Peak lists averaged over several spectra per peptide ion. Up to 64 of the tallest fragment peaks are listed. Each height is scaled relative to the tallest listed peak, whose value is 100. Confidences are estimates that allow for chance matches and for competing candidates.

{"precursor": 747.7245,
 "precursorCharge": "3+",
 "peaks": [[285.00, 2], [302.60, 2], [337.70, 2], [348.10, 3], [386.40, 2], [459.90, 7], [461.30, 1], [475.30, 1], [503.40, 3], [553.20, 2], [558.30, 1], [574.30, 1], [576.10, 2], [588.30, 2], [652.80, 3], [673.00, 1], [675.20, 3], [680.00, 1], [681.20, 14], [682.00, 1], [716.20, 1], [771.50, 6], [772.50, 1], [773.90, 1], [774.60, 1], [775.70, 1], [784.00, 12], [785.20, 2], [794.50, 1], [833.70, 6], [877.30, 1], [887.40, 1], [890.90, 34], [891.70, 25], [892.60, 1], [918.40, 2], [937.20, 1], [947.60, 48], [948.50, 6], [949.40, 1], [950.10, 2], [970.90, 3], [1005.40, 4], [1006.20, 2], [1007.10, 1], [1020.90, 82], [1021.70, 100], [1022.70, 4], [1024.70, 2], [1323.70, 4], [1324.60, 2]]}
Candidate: SLFLDVVYEAVSFPHNYIK
Reliability: 99%
Molecular formula: C108H157N23O29
Backbone bonds with an ion: 10 of 18
Protein's organism: Schizosaccharomyces pombe
Order not shown by the fragments: S1-L2, V7-Y8, E9-V11, H15-K19
Assigned peaks: {"337.70": "y5^2", "348.10": "b3", "459.90": "y7^2", "503.40": "y8^2", "652.80": "y11^2", "675.20": "b6", "681.20": "y17^3", "771.50": "y6", "772.50": "y6+i", "784.00": "y13^2", "833.70": "y14^2", "890.90": "y15^2", "947.60": "y16^2", "1005.40": "y8", "1020.90": "y17^2", "1323.70": "b12", "1324.60": "b12+i"}

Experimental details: The analysed material came from Schizosaccharomyces pombe. The spectra were recorded with CID fragmentation. Fragment masses are of low resolution, good to about 0.5 m/z.